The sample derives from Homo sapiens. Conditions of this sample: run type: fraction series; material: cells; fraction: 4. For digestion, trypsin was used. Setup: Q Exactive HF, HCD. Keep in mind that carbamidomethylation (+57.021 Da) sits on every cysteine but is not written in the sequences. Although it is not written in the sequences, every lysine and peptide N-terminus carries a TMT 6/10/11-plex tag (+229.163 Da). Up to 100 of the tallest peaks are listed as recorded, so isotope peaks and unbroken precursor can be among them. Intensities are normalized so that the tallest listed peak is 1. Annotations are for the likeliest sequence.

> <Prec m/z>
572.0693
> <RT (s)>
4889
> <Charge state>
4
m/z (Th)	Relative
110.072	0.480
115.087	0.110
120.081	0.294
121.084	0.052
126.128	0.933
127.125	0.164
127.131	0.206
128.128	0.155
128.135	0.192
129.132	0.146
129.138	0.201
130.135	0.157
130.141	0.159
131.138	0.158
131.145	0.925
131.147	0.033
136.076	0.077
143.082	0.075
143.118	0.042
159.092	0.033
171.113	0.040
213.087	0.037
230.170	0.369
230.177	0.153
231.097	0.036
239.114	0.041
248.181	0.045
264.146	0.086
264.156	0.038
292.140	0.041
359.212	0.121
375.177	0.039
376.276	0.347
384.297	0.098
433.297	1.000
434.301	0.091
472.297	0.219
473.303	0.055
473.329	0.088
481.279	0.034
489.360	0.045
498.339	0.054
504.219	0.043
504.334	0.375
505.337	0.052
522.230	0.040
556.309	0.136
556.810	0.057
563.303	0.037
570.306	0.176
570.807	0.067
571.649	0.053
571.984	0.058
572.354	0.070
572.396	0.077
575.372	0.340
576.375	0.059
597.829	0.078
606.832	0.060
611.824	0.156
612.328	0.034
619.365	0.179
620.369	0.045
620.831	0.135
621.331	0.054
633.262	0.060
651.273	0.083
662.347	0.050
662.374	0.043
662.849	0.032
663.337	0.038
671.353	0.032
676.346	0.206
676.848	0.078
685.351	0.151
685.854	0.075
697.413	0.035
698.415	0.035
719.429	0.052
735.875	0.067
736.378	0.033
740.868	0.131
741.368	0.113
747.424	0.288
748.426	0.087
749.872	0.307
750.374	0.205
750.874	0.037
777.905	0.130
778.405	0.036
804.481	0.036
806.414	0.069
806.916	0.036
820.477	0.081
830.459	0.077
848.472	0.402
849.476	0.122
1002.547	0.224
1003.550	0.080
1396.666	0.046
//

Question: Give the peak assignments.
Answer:
y2	433.297
reporter ion	126.128
reporter ion	131.145
H immonium	110.072
b5	848.472
y3	504.334
cleaved tag	230.170
y1	376.276
y4	575.372
b11++	749.872
F immonium	120.081
b4	747.424
b7	1002.547
b2	472.297
b10-H2O++	676.346
reporter ion	127.131
b11++ 13C	750.374
reporter ion	129.138
reporter ion	128.135
b3	619.365
b8++	570.306
reporter ion	127.125
reporter ion	130.141
reporter ion	131.138
reporter ion	130.135
b9-H2O++	611.824
reporter ion	128.128
b10++	685.351
reporter ion	129.132
y14+++	556.309
b9++	620.831
b11-H2O++	740.868
b5 13C	849.476
b1	359.212
b11-H2O++ 13C	741.368
internal-AA-CO	115.087
y2 13C	434.301
b4 13C	748.426
internal-PGHTEE	651.273
a5	820.477
b7 13C	1003.550
b10-H2O++ 13C	676.848
b5-H2O	830.459
b10++ 13C	685.854
internal-AA	143.082
b12++	806.414
b8++ 13C	570.807
y4 13C	576.375
b2 13C	473.303
b9++ 13C	621.331
y3 13C	505.337
F immonium 13C	121.084
a4	719.429
b3 13C	620.369
internal-VA-CO	143.118
internal-HT	239.114
internal-PGH	292.140
internal-VA	171.113
internal-PGHTE	522.230
internal-TE-H2O	213.087
b11++ 13C2	750.874
internal-TE	231.097
b12++ 13C	806.916
b9-H2O++ 13C	612.328
reporter ion	131.147

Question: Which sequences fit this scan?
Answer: ELFQTPGHTEELVAAGK
Match probability: 0.99

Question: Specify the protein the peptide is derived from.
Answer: Proliferation marker protein Ki-67 (MKI67, P46013), residues 1229 to 1245.